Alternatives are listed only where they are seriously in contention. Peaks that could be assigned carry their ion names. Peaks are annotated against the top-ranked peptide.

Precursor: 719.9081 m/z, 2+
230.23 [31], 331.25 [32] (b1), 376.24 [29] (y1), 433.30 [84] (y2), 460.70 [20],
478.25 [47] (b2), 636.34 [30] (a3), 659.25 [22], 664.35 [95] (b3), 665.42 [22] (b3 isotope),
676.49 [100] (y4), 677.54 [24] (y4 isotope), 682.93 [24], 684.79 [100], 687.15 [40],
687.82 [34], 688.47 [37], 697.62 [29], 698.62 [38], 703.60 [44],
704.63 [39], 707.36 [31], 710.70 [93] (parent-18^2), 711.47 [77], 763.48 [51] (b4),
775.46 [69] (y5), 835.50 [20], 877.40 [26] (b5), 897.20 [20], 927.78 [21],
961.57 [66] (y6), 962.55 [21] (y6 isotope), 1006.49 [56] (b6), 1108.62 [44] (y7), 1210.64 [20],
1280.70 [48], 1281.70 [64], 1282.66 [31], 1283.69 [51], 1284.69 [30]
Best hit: (tmt)-TFWVNEGK(tmt)
Est. probability: 0.99
Precursor neutral mass: 1437.802 Da
Residues the ladder does not order: none

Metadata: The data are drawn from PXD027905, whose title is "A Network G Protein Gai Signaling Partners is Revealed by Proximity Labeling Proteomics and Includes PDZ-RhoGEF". The material is from Homo sapiens. Peptides were produced with trypsin as the protease. Instrument: Orbitrap Fusion; fragmentation: CID. Fragment tolerance: 0.5 m/z.